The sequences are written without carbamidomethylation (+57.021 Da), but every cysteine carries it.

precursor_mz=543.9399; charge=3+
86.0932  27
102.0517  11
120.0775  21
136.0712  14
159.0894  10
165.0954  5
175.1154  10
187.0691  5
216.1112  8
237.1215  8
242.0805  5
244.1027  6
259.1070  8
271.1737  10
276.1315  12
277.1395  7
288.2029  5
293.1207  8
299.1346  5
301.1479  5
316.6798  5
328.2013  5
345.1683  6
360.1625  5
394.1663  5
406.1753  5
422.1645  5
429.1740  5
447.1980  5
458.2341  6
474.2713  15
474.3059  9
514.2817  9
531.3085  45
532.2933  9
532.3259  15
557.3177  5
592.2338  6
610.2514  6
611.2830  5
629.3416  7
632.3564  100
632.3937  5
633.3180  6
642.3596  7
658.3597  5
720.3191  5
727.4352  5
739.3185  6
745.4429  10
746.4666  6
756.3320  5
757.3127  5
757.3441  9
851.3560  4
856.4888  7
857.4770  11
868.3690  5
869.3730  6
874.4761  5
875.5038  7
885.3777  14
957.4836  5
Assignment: FQSTYEELTGWLR
Match confidence: 99%
Molecular formula: C75H108N18O23
Error: +8.8 ppm
Share of listed intensity explained: 43%
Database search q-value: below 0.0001
Source protein: Microtubule-actin cross-linking factor 1, isoforms 6/7 (MACF1, O94854)
Location: 1694-1706
Residues whose order the peaks leave open: F1-Q2, S3-E6, G10-W11, L12-R13
Fragment assignments: {"159.09": "immonium W", "259.11": "b(2)-NH3", "271.17": "y(2)-NH3", "276.13": "b(2)", "288.20": "y(2)", "316.68": "y(5)++", "394.17": "int TYE", "447.20": "b(4)-NH3", "514.28": "y(4)-NH3", "531.31": "y(4)", "610.25": "b(5)-NH3", "632.36": "y(5)", "727.44": "y(6)-H2O", "745.44": "y(6)", "756.33": "b(6)", "856.49": "y(7)-H2O", "874.48": "y(7)", "885.38": "b(7)"}

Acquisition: The analysed material came from Homo sapiens. Conditions of this sample: strain: 414C2 induced pluripotent stem cell line; material: cells. Proteolysis was carried out with trypsin. What were the spectra measured on? TripleTOF 5600.